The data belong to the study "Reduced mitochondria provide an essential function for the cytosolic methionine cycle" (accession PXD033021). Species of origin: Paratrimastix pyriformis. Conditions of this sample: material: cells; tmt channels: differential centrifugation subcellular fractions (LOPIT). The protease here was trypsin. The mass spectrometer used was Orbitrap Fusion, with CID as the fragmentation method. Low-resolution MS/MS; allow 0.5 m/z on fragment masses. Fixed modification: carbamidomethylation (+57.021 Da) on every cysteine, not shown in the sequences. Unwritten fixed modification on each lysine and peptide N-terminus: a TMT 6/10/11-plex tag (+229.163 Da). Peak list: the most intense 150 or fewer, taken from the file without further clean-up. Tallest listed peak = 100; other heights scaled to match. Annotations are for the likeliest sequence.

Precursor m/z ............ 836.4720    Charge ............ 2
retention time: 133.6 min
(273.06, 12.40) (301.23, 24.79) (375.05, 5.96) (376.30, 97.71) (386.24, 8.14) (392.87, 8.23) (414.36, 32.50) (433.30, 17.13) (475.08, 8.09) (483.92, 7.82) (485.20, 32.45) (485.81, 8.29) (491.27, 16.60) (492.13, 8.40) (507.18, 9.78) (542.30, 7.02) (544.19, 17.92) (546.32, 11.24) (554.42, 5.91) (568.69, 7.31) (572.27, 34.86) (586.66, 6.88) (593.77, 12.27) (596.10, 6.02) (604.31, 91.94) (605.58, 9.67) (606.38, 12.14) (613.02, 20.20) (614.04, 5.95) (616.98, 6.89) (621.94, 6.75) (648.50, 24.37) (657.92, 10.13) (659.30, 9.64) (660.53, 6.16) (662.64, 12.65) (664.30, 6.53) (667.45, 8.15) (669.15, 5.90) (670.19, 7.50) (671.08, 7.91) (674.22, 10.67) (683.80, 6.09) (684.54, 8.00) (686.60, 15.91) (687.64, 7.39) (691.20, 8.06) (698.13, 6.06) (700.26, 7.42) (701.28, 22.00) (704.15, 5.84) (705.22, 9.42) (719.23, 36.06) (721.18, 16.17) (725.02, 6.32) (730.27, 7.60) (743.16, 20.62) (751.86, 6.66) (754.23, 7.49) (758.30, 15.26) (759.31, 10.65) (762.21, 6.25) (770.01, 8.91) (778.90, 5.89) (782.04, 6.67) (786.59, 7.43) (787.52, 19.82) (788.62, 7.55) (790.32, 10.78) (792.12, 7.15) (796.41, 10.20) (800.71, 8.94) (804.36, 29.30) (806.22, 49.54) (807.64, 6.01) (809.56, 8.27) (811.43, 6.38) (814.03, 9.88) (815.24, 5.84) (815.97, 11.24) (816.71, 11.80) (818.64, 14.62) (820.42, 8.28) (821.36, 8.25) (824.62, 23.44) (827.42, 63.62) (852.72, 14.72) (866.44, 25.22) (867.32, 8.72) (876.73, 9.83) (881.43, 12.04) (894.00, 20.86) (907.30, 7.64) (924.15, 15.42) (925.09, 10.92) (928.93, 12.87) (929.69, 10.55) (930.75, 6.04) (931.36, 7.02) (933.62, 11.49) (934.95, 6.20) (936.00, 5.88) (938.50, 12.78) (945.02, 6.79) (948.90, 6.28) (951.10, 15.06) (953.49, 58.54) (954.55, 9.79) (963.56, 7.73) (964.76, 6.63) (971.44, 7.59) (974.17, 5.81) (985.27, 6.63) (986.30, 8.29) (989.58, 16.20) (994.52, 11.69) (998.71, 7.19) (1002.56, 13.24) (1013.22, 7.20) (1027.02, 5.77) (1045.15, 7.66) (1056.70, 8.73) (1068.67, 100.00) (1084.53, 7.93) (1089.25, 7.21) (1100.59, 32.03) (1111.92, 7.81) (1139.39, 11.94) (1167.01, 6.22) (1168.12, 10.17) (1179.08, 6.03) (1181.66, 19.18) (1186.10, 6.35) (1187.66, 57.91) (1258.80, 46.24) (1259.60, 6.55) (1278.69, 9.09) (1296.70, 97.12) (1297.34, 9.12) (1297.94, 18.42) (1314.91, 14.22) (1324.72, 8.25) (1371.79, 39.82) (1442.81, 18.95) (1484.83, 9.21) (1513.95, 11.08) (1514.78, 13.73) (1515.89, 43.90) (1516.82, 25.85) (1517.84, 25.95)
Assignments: a1+ 273.06, b1+ 301.23, y1+ 376.30, a2+ 386.24, b2+ 414.36, b3+ 485.20, y2+ 491.27, b4-H2O+ 554.42, b4+ 572.27, y3+ 604.31, y10++ 686.60, y4+ or b5+ 719.23, y5+ 806.22, precursor-H2O++ 827.42, b6+ 866.44, b6+ isotope 867.32, y6+ 953.49, y6+ isotope 954.55, b8+ 1068.67, y7+ 1100.59, b9+ 1181.66, y8+ 1187.66, y9+ 1258.80, y9+ isotope 1259.60, b10-H2O+ 1278.69, b10+ 1296.70, y10+ 1371.79
Likeliest peptide: AIASFFSDIDK, near certain
Modified residues: only the fixed ones
Mass error: +0.6 ppm
Matched intensity: 44%
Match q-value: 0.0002
Protein: HECT-type E3 ubiquitin transferase (PAPYR_6785, A0ABQ8ULL0)
Species: Paratrimastix pyriformis
Measured neutral mass: 1670.929 Da
Order not shown by the fragments: S7-D8